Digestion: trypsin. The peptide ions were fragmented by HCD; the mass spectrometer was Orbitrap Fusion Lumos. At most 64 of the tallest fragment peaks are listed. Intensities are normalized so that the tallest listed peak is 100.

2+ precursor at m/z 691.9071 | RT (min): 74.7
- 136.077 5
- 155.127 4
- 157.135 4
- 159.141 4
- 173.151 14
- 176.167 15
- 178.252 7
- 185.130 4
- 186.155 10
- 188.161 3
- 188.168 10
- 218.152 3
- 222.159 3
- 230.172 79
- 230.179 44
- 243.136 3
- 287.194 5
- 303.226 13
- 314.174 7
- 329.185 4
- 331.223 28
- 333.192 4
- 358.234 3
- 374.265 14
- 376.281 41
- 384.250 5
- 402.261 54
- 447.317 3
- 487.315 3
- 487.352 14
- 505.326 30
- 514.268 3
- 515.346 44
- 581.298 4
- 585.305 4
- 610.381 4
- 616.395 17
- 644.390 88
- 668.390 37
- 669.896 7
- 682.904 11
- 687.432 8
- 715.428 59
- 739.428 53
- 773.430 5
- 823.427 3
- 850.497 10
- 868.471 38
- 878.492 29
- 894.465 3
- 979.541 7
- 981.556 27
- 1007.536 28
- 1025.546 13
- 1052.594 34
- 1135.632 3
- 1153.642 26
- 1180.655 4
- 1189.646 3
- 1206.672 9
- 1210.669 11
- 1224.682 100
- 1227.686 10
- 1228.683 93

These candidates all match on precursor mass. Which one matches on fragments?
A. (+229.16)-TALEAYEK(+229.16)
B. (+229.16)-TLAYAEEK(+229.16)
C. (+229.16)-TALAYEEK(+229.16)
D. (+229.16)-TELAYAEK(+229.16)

A
b and y ions matched: 14 for A, 8 for B, 10 for C and 8 for D.

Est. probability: 99%
Interpreted peaks: y1 376.281; y2 505.326; y3 668.390; y4 739.428; y5 868.471; y6 981.556; y7 1052.594; b1 331.223; b2 402.261; b3 515.346; b4 644.390; b5 715.428; b6 878.492; b7 1007.536; y2-H2O 487.315; b2-H2O 384.250; a1 303.226; a2 374.265; a3 487.352; a4 616.395; a5 687.432; a6 850.497; a7 979.541; p-H2O^2 682.904; internal-AL-CO 157.135; internal-AL 185.130; internal-LE 243.136; internal-ALE 314.174; immonium Y 136.077; cleaved tag 230.172